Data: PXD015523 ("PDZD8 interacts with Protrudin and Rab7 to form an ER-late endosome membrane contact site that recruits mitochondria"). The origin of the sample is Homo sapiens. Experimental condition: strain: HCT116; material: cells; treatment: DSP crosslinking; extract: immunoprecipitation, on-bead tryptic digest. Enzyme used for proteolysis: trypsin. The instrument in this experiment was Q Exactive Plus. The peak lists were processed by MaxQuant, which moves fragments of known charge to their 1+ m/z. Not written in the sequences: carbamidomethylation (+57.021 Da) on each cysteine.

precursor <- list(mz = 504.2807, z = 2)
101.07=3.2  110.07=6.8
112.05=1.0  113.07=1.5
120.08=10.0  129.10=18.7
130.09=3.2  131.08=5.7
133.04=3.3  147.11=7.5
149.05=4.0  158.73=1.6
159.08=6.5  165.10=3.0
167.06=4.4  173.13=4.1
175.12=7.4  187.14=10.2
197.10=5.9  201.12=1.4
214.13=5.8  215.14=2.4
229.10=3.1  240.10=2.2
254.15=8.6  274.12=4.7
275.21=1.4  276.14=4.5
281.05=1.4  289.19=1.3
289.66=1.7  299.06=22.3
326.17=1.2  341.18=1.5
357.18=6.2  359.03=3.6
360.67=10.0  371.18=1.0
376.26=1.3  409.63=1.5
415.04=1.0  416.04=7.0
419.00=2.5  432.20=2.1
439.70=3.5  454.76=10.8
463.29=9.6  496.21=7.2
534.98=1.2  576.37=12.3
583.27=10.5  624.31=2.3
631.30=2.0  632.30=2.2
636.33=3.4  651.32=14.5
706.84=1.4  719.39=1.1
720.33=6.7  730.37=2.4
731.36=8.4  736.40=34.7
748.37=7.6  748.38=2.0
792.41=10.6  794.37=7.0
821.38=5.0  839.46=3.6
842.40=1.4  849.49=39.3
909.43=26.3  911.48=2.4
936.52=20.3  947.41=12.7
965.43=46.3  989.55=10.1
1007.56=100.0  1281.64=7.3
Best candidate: ASLCISTKK
P(correct): 0.99
Not ruled out: none
Modified residues: only the fixed ones
Chemical formula: C42H78N12O14S
Calculated monoisotopic mass: 1006.5481 Da
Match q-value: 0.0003
Protein's organism: Homo sapiens
Identified fragments:
129.10 → y1-H2O
130.09 → y1-NH3
131.08 → a2
133.04 → immonium C(cam)
147.11 → y1
159.08 → b2
254.15 → b3-H2O
275.21 → y2
376.26 → y3
432.20 → b4
463.29 → y4
576.37 → y5
736.40 → y6
849.49 → y7
936.52 → y8
1007.56 → p